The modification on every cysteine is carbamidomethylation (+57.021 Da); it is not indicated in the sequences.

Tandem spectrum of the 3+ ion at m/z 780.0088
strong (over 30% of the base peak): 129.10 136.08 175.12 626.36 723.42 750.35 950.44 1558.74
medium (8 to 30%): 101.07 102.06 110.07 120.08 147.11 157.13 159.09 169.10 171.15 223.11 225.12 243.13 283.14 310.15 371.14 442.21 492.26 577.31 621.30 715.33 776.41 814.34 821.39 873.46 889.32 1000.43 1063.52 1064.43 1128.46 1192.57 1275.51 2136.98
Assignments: 175.12 (y1 +R); 577.31 (y5); 821.39 (y7 +N(-nh3)F); 950.44 (y8 +E); 1063.52 (y9 +L); 1192.57 (y10 +E); 889.32 (b8); 1275.51 (b11 +KEE); 1128.46 (b10-H2O); 102.06 (imm. E); 120.08 (imm. F)
First choice: SDNREDGDKEELEN(-nh3)FPFSAR
Match confidence: 40%
Also possible: none

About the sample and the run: Biological source: Trypanosoma brucei. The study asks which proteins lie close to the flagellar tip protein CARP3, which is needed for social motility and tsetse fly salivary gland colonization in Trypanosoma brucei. The sample: material: cells; time: bloodstream form. The digestion used trypsin. The instrument in this experiment was Q Exactive. Where isotope peaks gave a fragment's charge, it was converted to its singly charged m/z.